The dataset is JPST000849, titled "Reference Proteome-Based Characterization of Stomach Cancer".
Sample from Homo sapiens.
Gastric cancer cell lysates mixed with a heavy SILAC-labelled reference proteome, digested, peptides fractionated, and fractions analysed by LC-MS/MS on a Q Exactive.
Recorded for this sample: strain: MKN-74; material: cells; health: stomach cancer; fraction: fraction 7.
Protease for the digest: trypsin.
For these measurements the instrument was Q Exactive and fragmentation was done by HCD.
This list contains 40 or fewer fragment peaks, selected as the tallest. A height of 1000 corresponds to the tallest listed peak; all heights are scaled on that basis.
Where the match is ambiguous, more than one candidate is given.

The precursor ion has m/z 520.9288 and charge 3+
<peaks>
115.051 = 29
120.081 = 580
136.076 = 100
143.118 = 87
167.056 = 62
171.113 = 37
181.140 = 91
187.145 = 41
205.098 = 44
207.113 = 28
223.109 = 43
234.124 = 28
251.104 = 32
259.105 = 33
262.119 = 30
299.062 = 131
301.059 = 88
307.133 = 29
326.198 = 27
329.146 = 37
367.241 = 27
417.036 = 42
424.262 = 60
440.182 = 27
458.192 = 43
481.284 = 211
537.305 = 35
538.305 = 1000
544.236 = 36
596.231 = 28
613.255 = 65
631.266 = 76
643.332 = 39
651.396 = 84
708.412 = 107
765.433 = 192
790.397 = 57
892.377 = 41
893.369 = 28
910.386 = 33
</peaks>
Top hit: QSSATSSFGGLGGGSVR[Label:13C(6)] 99%
Molecular formula: C57[13C]6H103N21O25
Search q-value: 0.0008
Protein's organism: Homo sapiens
Observed mass: 1559.765 Da
Ion assignments:
<peaks>
115.051 = 29 int GG
120.081 = 580 imm(F)
136.076 = 100 ?
143.118 = 87 int GL-CO
167.056 = 62 ?
171.113 = 37 int GL
181.140 = 91 y1
187.145 = 41 ?
205.098 = 44 int FG
207.113 = 28 ?
223.109 = 43 ?
234.124 = 28 ?
251.104 = 32 ?
259.105 = 33 int GGGS
262.119 = 30 int FGG
299.062 = 131 ?
301.059 = 88 ?
307.133 = 29 ?
326.198 = 27 y7^2
329.146 = 37 ?
367.241 = 27 y3
417.036 = 42 ?
424.262 = 60 y4
440.182 = 27 ?
458.192 = 43 b5-NH3
481.284 = 211 y5
537.305 = 35 ?
538.305 = 1000 y6
544.236 = 36 b6-H2O
596.231 = 28 ?
613.255 = 65 ?
631.266 = 76 b7-H2O
643.332 = 39 ?
651.396 = 84 y7
708.412 = 107 y8
765.433 = 192 y9
790.397 = 57 ?
892.377 = 41 b10-H2O
893.369 = 28 b10-NH3
910.386 = 33 b10
</peaks>